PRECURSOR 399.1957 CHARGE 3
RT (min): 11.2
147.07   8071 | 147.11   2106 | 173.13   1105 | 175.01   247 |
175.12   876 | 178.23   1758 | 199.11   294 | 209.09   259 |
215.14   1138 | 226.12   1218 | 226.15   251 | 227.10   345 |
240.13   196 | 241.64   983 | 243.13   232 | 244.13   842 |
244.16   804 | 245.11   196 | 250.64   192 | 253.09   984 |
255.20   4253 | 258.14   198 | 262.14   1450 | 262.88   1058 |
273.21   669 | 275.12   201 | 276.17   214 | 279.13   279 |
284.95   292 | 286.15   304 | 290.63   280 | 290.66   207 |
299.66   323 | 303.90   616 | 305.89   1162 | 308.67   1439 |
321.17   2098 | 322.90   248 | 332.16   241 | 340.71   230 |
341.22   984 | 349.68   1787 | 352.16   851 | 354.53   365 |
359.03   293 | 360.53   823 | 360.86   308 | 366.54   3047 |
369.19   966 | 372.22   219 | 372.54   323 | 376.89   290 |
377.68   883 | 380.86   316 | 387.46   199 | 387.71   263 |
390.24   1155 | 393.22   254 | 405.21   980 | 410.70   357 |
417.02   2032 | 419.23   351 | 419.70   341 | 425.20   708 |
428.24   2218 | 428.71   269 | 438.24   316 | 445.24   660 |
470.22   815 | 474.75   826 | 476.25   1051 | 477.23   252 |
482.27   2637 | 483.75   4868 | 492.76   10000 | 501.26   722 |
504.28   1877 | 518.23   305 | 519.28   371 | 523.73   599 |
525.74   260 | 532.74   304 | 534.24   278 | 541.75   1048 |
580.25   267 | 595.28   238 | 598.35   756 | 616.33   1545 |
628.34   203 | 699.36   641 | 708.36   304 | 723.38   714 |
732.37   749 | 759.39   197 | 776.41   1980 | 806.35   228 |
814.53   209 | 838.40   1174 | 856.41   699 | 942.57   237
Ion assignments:
147.11 → y1
215.14 → a2
241.64 → b4-H3PO4++
243.13 → b2
244.13 → y2-H2O
245.11 → y2-NH3
262.14 → y2
290.63 → b4++
299.66 → y5-H2O++
308.67 → y5++
366.54 → precursor-H3PO4+++
372.22 → y3-H2O
390.24 → y3
428.24 → y7-H3PO4++
470.22 → PEKD internal
476.25 → b8-H3PO4++
477.23 → y7++
482.27 → b4-H3PO4
492.76 → y8-H3PO4++
501.26 → y4-H2O
519.28 → y4
532.74 → y8-H2O++
541.75 → y8++
580.25 → b4
616.33 → y5
699.36 → y6-H3PO4
708.36 → b6-H3PO4
806.35 → b6
Proposed sequence: LERT(+79.97)PEKDK - 0.99
PTMs: phosphorylation on T4
Theoretical neutral mass: 1194.5646 Da
Mass error: +0.6 ppm
Backbone bonds with an ion: 7 of 8
From protein: E3 ubiquitin-protein ligase RBBP6 (Rbbp6, P97868)
Precursor neutral mass: 1194.565 Da

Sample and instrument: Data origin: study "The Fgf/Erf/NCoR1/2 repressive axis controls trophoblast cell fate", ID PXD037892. Sample from Mus musculus. Sample conditions: strain: TSGFP trophoblast stem cell line; material: trophoblast stem cells; genotype: Tbl1x-3xFlag overexpression; treatment: PD0325901; dose: 3 µM; extract: anti-FLAG co-immunoprecipitation of nuclear extract, on-bead digest; method: Orbitrap Fusion Lumos. Cleavage enzyme: trypsin. Fragmented by HCD.